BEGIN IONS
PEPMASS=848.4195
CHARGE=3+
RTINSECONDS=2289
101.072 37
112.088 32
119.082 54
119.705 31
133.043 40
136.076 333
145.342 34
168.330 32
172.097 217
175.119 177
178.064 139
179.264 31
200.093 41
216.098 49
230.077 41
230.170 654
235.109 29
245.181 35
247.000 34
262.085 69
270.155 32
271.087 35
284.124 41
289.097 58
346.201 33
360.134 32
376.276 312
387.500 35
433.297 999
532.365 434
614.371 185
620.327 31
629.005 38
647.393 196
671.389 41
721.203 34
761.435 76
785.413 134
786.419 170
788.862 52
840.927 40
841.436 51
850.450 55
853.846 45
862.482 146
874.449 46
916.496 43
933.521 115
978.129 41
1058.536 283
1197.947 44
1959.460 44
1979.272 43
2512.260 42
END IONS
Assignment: (tmt)-VGK(succ)GDSGQYTC(cam)QATNDVGK(tmt) (confidence 0.90)
Modified residues: a TMT 6/10/11-plex tag on the N-terminus, succinylation on K3, carbamidomethylation on C11 and a TMT 6/10/11-plex tag on K19
Precursor mass error: -0.3 ppm
Intensity explained: 71%
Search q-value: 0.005
Species: Mus musculus
Neutral mass: 2542.237 Da
Order taken from the database: V1-K3, S6-Q8, Y9-Q12
Matched peaks: 101.072: immonium Q; 133.043: immonium C(cam); 136.076: immonium Y; 216.098: internal-TN; 230.077: internal-ND; 230.170: tag ion; 262.085: internal-TC(cam); 289.097: internal-C(cam)Q; 360.134: internal-C(cam)QA; 376.276: y1; 433.297: y2; 532.365: y3; 614.371: b3; 647.393: y4; 671.389: b4; 761.435: y5; 786.419: b5; 862.482: y6; 916.496: y7-NH3; 933.521: y7; 1058.536: b8

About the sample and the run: The material is from Mus musculus. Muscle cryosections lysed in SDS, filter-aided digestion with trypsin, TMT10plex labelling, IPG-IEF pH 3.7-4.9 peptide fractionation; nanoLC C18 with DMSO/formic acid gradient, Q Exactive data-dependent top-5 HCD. Conditions of this sample: strain: C57BL/6 background; material: tibialis anterior muscle; health: mixed: healthy and Duchenne muscular dystrophy models; time: 16 weeks of age; multiplexed genotypes: wild type, mdx, mdx52 (3 mice each); fraction: IEF fraction 13. Peptides were generated by digestion with trypsin. Instrument: Q Exactive, HCD.